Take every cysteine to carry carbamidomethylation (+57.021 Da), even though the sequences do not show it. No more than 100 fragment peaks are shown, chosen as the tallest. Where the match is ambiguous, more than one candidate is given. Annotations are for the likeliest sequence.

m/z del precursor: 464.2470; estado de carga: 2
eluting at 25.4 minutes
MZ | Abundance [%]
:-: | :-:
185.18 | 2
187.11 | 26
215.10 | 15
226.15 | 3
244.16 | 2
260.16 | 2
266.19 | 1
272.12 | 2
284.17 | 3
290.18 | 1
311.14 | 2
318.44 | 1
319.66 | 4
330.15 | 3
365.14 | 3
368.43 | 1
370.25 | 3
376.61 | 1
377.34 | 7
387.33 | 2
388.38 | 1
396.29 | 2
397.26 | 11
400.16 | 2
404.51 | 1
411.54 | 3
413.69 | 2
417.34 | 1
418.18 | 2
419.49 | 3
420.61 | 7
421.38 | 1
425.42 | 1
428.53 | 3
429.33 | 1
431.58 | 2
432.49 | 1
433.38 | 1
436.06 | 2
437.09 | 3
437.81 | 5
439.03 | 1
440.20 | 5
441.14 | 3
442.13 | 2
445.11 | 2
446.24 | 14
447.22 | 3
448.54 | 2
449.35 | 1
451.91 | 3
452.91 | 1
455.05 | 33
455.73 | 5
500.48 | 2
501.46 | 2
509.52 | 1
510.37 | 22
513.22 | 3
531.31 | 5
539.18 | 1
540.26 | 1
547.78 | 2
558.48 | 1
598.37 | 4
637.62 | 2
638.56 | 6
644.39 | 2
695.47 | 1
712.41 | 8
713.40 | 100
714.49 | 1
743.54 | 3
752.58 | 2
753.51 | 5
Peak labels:
mz,ion
370.25,y3
598.37,y5
713.40,y6
215.10,b2
330.15,b3
187.11,a2
455.05,p-H2O^2
714.49,y6 M+1
Interpretation: TIDEVNTK(+8) - fairly high, 95%
Elemental formula: C32[13C]6H66N8[15N]2O16
Calculated mass: 926.4800 Da
Error: -0.6 ppm
Order not shown by the fragments: T1-I2, E4-V5, N6-K8

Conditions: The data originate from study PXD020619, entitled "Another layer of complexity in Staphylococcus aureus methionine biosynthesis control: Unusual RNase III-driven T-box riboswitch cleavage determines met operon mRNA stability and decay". The sample was taken from Staphylococcus aureus subsp. aureus str. Newman. Enzymatic digestion was performed using trypsin. Fragmentation was done with CID. Fragment masses are of low resolution, good to about 0.5 m/z.